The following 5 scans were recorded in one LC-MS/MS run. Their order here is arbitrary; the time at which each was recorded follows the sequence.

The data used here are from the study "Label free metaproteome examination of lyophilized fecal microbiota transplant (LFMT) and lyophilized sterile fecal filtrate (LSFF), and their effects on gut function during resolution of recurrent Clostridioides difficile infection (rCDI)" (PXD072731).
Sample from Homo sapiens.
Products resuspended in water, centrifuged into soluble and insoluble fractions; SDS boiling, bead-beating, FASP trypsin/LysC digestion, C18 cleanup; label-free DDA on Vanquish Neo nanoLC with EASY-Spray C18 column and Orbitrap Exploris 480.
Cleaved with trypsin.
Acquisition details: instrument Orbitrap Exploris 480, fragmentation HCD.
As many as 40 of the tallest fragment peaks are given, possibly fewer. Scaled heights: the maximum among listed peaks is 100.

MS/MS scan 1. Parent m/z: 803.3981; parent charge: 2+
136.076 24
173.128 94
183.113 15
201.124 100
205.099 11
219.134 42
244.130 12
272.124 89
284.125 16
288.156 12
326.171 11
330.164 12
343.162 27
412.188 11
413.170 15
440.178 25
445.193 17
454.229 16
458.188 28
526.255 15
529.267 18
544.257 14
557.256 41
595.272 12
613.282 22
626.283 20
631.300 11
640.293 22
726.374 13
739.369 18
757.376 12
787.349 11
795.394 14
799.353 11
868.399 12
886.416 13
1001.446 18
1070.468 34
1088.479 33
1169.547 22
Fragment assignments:
  219.134 y2 +LS
  272.124 b3 +DGV
  343.162 b4 +A
  458.188 b5 +D
  557.256 b6 +V
  757.376 b8 +SI
  886.416 b9 +E
  1001.446 b10 +D
  1088.479 b11 +S
  201.124 y2-H2O
  288.156 y3-H2O
  440.178 b5-H2O
  626.283 b7-H2O
  739.369 b8-H2O
  868.399 b9-H2O
  1070.468 b11-H2O
  1169.547 b12-H2O
  244.130 a3
  529.267 a6
  330.164 internal-SIE
  445.193 internal-SIED
Proposed peptide: DGVADVSIEDSVISLS
Estimated confidence: 99%
Recorded at 57.9 min

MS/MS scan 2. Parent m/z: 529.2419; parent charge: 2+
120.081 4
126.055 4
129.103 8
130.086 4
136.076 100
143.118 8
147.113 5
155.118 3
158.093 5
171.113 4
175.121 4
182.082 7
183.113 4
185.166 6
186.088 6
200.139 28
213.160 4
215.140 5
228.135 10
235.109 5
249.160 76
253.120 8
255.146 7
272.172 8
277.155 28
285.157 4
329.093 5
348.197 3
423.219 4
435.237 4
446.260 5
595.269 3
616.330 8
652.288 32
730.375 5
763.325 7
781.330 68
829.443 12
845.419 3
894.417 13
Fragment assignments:
  175.121 y1 +R
  272.172 y2 +P
  435.237 y3 +Y
  595.269 y4 +C[Carbamidomethyl]
  652.288 y5 +G
  781.330 y6 +E
  894.417 y7 +L
  277.155 b2 +YL
  158.093 y1-NH3
  255.146 y2-NH3
  763.325 y6-H2O
  249.160 a2
  136.076 immonium Y
Proposed peptide: YLEGC[Carbamidomethyl]YPR
Estimated confidence: 99%
Recorded at 24.7 min

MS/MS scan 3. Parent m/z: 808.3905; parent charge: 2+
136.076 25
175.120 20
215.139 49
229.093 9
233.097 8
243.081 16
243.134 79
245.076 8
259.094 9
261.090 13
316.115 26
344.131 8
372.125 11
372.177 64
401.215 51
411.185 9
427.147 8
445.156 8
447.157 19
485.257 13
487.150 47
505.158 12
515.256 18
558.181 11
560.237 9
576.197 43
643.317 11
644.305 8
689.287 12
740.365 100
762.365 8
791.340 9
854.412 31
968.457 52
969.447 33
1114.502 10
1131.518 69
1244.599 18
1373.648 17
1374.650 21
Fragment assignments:
  175.120 y1 +R
  401.215 y3 +PE
  515.256 y4 +N
  643.317 y5 +Q
  740.365 y6 +P
  854.412 y7 +N
  968.457 y8 +N
  1131.518 y9 +Y
  1244.599 y10 +L
  1373.648 y11 +E
  243.134 b2 +IE
  372.177 b3 +E
  485.257 b4 +L
  762.365 b6 +YN
  1114.502 y9-NH3
  215.139 a2
  229.093 internal-NN
  259.094 internal-EE
  136.076 immonium Y
  1374.650 y11 iso1
Proposed peptide: IEELYNNPQNPER
Estimated confidence: 99%
Recorded at 27.6 min

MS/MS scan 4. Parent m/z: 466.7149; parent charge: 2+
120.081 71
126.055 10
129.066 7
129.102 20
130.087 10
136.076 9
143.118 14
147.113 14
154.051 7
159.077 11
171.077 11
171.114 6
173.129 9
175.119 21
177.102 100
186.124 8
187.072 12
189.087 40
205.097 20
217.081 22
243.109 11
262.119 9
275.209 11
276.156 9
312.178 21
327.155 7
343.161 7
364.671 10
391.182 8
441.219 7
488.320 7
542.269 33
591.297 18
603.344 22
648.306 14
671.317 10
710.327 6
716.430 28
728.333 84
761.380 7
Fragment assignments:
  175.119 y1 +R
  312.178 y2 +H
  441.219 y3 +E
  542.269 y4 +T
  671.317 y5 +E
  728.333 y6 +G
  364.671 y6++
  205.097 b2 +GF
  262.119 b3 +G
  327.155 y5-H2O++
  710.327 y6-H2O
  177.102 a2
  159.077 internal-GE-CO
  187.072 internal-GE
  120.081 immonium F
Proposed peptide: GFGETEHR
Estimated confidence: 99%
Recorded at 10.5 min

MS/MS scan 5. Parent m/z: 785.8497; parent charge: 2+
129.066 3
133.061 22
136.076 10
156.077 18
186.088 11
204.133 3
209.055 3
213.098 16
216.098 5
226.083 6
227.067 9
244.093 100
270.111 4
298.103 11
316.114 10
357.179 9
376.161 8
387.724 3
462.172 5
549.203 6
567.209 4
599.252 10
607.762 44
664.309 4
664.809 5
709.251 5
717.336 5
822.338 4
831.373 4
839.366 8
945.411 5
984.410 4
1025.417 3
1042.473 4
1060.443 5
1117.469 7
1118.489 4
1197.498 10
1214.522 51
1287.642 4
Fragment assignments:
  156.077 y1 +H
  213.098 y2 +G
  376.161 y3 +Y
  717.336 y6 +NNL
  831.373 y7 +N
  945.411 y8 +N
  1060.443 y9 +D
  1117.469 y10 +G
  1214.522 y11 +P
  607.762 y11++
  664.309 y12++ +L
  244.093 b2 +DQ
  357.179 b3 +L
  1197.498 y11-NH3
  599.252 y11-NH3++
  226.083 b2-H2O
  227.067 b2-NH3
  216.098 a2
  270.111 internal-PGD
  136.076 immonium Y
  664.809 y12++ iso1
Proposed peptide: DQLPGDNNNNLYGH
Estimated confidence: 99%
Recorded at 30.2 min